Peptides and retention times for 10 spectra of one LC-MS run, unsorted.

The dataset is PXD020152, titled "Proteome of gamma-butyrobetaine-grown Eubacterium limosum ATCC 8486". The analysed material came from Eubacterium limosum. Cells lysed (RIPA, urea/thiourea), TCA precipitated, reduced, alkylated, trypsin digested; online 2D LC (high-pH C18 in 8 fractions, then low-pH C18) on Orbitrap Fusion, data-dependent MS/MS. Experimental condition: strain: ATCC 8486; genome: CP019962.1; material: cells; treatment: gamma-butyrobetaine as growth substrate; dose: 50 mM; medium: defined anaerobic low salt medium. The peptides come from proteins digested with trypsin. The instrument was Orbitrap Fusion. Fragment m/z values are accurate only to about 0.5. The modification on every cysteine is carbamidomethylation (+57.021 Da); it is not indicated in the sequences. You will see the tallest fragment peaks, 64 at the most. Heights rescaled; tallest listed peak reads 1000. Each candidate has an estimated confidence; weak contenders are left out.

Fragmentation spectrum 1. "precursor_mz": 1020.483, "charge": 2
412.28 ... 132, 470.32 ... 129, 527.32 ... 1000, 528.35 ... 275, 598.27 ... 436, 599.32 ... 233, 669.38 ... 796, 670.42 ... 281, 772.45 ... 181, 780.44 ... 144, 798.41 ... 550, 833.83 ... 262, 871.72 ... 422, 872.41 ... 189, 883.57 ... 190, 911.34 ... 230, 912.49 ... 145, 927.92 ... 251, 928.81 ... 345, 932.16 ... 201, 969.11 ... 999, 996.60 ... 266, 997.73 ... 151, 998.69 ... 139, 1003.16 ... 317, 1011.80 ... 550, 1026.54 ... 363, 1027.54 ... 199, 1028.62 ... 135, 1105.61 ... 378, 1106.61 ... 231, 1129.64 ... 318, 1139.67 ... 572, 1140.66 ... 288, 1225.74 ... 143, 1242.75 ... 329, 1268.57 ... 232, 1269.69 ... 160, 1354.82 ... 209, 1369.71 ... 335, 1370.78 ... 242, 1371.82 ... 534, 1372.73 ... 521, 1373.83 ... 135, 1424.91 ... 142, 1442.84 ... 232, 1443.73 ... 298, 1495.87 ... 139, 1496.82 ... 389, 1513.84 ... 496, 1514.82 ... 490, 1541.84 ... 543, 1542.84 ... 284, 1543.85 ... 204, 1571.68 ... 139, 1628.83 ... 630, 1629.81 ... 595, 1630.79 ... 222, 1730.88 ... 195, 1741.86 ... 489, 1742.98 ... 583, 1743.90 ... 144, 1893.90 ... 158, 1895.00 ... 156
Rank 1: NAILSGDTELDLEAAGCYK
How sure: firm, 99%
Interpreted peaks: 412.28 (b4), 470.32 (y3), 527.32 (y4), 528.35 (y4+i), 598.27 (y5), 669.38 (y6), 670.42 (y6+i), 772.45 (b8), 780.44 (y7-H2O), 798.41 (y7), 871.72 (y16^2), 883.57 (b9-H2O), 996.60 (b10-H2O), 997.73 (b10-H2O+i), 1011.80 (precursor-H2O^2), 1026.54 (y9), 1027.54 (y9+i), 1129.64 (b11), 1139.67 (y10), 1140.66 (y10+i), 1225.74 (b12-NH3), 1242.75 (b12), 1268.57 (y11), 1269.69 (y11+i), 1354.82 (b13-NH3), 1369.71 (y12), 1370.78 (y12+i), 1371.82 (b13), 1372.73 (b13+i), 1442.84 (b14), 1495.87 (b15-H2O), 1496.82 (b15-NH3), 1513.84 (b15), 1514.82 (b15+i), 1541.84 (y14), 1542.84 (y14+i), 1628.83 (y15), 1629.81 (y15+i), 1730.88 (b17), 1741.86 (y16), 1742.98 (y16+i), 1893.90 (b18), 1895.00 (b18+i)
Recorded at 31.6 min

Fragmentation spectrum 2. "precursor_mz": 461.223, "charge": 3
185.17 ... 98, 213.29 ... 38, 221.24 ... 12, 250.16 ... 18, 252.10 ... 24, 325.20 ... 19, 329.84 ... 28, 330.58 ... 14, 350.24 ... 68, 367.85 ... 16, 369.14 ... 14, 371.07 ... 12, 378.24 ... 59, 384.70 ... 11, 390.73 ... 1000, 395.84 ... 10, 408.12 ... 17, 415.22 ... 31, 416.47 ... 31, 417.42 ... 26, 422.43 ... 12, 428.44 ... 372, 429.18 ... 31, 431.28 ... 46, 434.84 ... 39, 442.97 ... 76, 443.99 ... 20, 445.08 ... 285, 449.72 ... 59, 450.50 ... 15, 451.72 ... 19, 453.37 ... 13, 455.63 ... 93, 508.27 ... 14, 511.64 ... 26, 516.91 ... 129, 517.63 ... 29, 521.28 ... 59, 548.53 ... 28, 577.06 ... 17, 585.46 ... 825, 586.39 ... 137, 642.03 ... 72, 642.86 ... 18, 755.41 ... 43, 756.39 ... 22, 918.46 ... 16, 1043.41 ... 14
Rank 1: VLHNYPHCWR
How sure: firm, 99%
Interpreted peaks: 185.17 (a2), 213.29 (b2), 329.84 (y4^2), 350.24 (b3), 378.24 (y5^2), 390.73 (y8^3), 428.44 (y9^3), 431.28 (b7^2), 455.63 (precursor-H2O^3), 516.91 (y7^2), 521.28 (y3), 585.46 (y8^2), 642.03 (y9^2), 755.41 (y5), 756.39 (y5+i), 918.46 (y6)
Recorded at 22.8 min

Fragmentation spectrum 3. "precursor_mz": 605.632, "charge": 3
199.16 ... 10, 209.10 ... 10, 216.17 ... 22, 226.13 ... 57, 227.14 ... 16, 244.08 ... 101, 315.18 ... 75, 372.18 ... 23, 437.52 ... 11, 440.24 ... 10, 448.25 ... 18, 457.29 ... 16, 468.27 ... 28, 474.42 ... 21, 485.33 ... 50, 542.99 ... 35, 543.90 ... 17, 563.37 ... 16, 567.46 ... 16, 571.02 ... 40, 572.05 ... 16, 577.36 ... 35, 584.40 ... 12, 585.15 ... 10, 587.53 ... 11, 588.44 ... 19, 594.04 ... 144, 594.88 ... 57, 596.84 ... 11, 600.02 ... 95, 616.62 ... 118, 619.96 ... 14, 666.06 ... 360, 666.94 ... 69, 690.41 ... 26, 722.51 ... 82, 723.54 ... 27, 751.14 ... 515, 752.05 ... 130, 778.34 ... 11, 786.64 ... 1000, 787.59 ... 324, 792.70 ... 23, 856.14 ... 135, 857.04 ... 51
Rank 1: NEAGIVFHQELESWR
How sure: firm, 99%
Interpreted peaks: 216.17 (a2), 226.13 (b2-H2O), 244.08 (b2), 315.18 (b3), 372.18 (b4), 468.27 (b5-NH3), 474.42 (y7^2), 485.33 (b5), 542.99 (y8^2), 577.36 (y4), 600.02 (precursor-H2O^3), 616.62 (y9^2), 666.06 (y10^2), 690.41 (y5), 722.51 (y11^2), 751.14 (y12^2), 786.64 (y13^2)
Recorded at 31.1 min

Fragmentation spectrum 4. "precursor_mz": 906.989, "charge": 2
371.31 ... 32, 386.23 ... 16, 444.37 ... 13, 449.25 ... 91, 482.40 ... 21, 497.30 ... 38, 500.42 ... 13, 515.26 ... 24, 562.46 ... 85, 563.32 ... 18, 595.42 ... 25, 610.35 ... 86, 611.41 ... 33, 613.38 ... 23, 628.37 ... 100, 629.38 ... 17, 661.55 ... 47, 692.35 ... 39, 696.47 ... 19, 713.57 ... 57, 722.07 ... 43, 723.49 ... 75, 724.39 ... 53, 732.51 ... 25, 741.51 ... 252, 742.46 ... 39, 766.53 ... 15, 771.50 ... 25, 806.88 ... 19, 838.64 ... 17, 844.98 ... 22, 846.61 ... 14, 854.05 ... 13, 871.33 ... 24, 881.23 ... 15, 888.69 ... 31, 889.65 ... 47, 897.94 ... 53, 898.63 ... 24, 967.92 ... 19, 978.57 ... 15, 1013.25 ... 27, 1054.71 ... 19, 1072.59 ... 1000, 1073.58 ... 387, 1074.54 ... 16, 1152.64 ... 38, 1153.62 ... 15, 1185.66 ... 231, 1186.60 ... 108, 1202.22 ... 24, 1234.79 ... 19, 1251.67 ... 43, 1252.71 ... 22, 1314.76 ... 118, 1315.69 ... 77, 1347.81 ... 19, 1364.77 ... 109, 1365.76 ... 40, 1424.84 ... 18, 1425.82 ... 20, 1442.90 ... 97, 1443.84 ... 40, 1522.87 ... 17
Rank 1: ISAVQELPENAVIGTGSK
How sure: firm, 99%
Interpreted peaks: 371.31 (b4), 449.25 (y5), 482.40 (b5-NH3), 562.46 (y6), 563.32 (y6+i), 610.35 (b6-H2O), 628.37 (b6), 629.38 (b6+i), 661.55 (y7), 722.07 (y14^2), 723.49 (b7-H2O), 732.51 (y8), 741.51 (b7), 742.46 (b7+i), 771.50 (y15^2), 897.94 (precursor-H2O^2), 1072.59 (y11), 1073.58 (y11+i), 1152.64 (b11), 1153.62 (b11+i), 1185.66 (y12), 1186.60 (y12+i), 1251.67 (b12), 1252.71 (b12+i), 1314.76 (y13), 1315.69 (y13+i), 1364.77 (b13), 1365.76 (b13+i), 1425.82 (y14-NH3), 1442.90 (y14), 1443.84 (y14+i), 1522.87 (b15)
Recorded at 29.0 min

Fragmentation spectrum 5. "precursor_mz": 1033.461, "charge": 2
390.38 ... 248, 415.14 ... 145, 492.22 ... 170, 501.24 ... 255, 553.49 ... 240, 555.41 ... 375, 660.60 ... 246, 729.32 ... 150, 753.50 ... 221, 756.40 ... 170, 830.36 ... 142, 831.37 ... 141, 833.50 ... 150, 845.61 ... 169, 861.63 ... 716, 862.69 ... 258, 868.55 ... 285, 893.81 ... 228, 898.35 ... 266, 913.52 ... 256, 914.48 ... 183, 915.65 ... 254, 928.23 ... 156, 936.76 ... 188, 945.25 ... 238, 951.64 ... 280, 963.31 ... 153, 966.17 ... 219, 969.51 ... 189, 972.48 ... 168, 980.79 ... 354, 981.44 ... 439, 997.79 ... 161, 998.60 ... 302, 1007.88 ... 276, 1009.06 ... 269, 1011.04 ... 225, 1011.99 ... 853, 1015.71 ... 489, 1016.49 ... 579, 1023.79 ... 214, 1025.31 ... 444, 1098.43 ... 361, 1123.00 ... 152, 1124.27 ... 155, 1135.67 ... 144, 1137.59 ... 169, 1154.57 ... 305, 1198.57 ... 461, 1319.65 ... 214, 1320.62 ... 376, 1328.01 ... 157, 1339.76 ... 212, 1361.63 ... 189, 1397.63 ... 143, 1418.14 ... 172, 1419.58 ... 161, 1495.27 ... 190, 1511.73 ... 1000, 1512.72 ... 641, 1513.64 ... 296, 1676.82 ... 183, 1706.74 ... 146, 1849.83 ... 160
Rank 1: DNDPLPSETALCAEYGASR
How sure: firm, 99%
Interpreted peaks: 390.38 (y4), 553.49 (y5), 555.41 (b5), 753.50 (y7), 756.40 (y14^2), 861.63 (y16^2), 868.55 (b8), 913.52 (y8), 914.48 (y8+i), 951.64 (b9-H2O), 969.51 (b9), 1135.67 (b11-H2O), 1198.57 (y11), 1397.63 (y13-NH3), 1511.73 (y14), 1512.72 (y14+i), 1676.82 (b15)
Recorded at 29.7 min

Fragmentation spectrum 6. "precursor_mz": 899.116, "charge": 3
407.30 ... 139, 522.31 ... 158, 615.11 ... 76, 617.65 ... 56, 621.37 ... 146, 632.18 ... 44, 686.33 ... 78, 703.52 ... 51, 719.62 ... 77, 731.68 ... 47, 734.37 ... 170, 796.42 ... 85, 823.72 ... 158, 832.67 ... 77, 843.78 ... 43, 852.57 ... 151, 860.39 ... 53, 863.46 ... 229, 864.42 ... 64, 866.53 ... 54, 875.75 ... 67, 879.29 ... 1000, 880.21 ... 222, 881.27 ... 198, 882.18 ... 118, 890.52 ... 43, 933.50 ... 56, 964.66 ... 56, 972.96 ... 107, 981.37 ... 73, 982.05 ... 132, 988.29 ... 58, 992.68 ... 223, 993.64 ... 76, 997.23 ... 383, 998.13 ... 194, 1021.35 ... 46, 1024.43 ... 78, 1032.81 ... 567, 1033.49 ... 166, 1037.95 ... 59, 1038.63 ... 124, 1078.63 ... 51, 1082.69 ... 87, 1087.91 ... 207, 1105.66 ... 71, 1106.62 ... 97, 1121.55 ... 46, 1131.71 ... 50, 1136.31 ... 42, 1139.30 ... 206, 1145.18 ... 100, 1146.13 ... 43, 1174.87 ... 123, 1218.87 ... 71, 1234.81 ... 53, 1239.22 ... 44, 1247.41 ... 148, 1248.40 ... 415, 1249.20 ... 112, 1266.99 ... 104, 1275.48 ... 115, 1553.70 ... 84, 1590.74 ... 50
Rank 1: VTFANVAGADEEKEELEEIVDFLK
How sure: firm, 99%
Interpreted peaks: 407.30 (y3), 522.31 (y4), 621.37 (y5), 686.33 (b7-NH3), 703.52 (b7), 734.37 (y6), 852.57 (b16^2), 863.46 (y7), 864.42 (y7+i), 875.75 (y14^2), 981.37 (b18^2), 992.68 (y8), 993.64 (y8+i), 997.23 (y17^2), 1032.81 (y18^2), 1037.95 (b19^2), 1078.63 (b20-H2O^2), 1087.91 (b20^2), 1105.66 (y9), 1139.30 (y20^2), 1145.18 (b21^2), 1174.87 (y21^2), 1218.87 (b22^2), 1234.81 (y10), 1239.22 (y22-H2O^2), 1248.40 (y22^2), 1275.48 (b23^2), 1590.74 (b15)
Recorded at 39.7 min

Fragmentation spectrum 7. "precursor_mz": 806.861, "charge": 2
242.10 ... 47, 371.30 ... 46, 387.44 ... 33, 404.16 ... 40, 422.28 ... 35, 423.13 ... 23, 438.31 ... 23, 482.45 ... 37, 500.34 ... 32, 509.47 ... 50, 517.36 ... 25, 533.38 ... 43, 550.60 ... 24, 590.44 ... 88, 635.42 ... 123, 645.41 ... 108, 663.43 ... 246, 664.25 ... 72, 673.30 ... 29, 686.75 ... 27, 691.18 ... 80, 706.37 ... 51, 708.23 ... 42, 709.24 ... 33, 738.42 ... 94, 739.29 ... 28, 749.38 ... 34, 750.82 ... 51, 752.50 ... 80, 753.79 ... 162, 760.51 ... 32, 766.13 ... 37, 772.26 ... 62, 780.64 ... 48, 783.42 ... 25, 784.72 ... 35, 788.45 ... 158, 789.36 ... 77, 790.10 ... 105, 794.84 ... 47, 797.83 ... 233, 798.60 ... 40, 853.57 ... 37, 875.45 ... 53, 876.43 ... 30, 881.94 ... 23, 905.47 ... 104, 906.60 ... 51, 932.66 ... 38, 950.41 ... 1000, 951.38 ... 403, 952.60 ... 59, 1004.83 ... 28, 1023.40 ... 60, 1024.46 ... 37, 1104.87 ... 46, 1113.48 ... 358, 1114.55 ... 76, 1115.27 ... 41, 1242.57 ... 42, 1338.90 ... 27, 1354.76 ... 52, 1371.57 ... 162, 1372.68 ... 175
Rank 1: LQEEYPDGGDAYQK
How sure: firm, 99%
Interpreted peaks: 242.10 (b2), 371.30 (b3), 438.31 (y3), 500.34 (b4), 635.42 (a5), 645.41 (b5-H2O), 663.43 (b5), 738.42 (y7), 739.29 (y7+i), 760.51 (b6), 797.83 (precursor-H2O^2), 875.45 (b7), 876.43 (b7+i), 950.41 (y9), 951.38 (y9+i), 1113.48 (y10), 1114.55 (y10+i), 1242.57 (y11), 1371.57 (y12), 1372.68 (y12+i)
Recorded at 23.4 min

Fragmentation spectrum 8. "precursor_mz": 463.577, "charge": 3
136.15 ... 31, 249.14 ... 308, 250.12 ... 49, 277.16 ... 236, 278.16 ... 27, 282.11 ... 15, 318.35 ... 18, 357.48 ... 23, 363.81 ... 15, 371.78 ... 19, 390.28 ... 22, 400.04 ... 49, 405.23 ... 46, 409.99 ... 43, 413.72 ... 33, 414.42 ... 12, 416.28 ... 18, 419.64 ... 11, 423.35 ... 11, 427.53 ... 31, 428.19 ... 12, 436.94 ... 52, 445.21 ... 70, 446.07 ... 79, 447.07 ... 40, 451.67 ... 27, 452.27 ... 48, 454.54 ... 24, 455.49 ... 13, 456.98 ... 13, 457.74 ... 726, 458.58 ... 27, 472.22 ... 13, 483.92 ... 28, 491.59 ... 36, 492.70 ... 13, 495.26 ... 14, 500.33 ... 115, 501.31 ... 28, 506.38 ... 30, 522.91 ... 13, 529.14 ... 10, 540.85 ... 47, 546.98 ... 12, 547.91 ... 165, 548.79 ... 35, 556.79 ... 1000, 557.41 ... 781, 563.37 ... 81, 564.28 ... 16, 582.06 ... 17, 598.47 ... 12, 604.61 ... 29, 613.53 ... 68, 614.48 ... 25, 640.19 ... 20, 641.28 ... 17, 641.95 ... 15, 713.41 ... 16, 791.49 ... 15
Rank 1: YLLAHDLGTSGNK
How sure: firm, 99%
Interpreted peaks: 249.14 (a2), 277.16 (b2), 357.48 (b6^2), 390.28 (b3), 405.23 (y4), 413.72 (b7^2), 457.74 (precursor-H2O^3), 500.33 (y10^2), 506.38 (y5), 547.91 (y11-H2O^2), 556.79 (y11^2), 563.37 (y6), 564.28 (y6+i)
Recorded at 24.7 min

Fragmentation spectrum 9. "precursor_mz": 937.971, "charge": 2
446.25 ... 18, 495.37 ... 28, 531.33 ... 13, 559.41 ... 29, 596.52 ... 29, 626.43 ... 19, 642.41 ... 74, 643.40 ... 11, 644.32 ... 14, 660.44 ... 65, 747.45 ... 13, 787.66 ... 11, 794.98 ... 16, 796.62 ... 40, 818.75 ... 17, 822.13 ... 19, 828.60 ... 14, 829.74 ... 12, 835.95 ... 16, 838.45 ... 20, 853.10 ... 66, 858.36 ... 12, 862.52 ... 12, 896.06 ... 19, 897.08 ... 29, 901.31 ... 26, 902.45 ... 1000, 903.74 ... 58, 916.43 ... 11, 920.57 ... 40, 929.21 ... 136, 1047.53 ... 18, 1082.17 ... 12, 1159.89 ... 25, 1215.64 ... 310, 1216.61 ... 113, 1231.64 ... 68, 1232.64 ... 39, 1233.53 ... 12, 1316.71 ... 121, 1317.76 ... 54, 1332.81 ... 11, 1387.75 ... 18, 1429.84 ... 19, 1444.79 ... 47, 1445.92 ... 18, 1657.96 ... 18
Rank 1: GILM(ox)GATPANADAMVEVAK
How sure: firm, 99%
Interpreted peaks: 559.41 (b6), 642.41 (b7-H2O), 643.40 (b7-H2O+i), 660.44 (b7), 747.45 (y7), 796.62 (y16^2), 853.10 (y17^2), 862.52 (y8), 929.21 (precursor-H2O^2), 1215.64 (y12), 1216.61 (y12+i), 1316.71 (y13), 1317.76 (y13+i), 1444.79 (y15), 1445.92 (y15+i)
Recorded at 30.2 min

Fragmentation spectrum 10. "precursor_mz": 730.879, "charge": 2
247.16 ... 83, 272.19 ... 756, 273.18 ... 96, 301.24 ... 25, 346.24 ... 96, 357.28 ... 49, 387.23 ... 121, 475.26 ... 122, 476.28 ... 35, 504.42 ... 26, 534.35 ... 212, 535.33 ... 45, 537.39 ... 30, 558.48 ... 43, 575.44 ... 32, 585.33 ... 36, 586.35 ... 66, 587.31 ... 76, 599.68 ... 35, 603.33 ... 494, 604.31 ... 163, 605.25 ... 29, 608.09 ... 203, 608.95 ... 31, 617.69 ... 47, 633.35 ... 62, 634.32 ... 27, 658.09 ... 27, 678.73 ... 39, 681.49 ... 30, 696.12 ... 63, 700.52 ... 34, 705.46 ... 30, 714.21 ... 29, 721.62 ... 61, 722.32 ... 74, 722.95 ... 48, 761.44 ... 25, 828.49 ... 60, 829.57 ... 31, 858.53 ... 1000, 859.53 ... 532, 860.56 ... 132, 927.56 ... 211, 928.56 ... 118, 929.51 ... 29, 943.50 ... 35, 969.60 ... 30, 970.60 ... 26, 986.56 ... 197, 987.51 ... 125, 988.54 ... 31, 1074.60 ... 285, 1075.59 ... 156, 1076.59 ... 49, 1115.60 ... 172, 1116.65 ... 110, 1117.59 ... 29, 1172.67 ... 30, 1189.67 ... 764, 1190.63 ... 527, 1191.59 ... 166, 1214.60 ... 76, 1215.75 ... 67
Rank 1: VFVEQPQVFDPR
How sure: firm, 99%
Interpreted peaks: 247.16 (b2), 272.19 (y2), 346.24 (b3), 387.23 (y3), 475.26 (b4), 476.28 (b4+i), 534.35 (y4), 535.33 (y4+i), 558.48 (y9^2), 575.44 (a5), 585.33 (b5-H2O), 586.35 (b5-NH3), 603.33 (b5), 604.31 (b5+i), 608.09 (y10^2), 633.35 (y5), 634.32 (y5+i), 681.49 (y11^2), 700.52 (b6), 761.44 (y6), 828.49 (b7), 829.57 (b7+i), 858.53 (y7), 859.53 (y7+i), 927.56 (b8), 928.56 (b8+i), 969.60 (y8-NH3), 986.56 (y8), 987.51 (y8+i), 1074.60 (b9), 1075.59 (b9+i), 1115.60 (y9), 1116.65 (y9+i), 1172.67 (b10-NH3), 1189.67 (b10), 1190.63 (b10+i), 1214.60 (y10), 1215.75 (y10+i)
Recorded at 29.4 min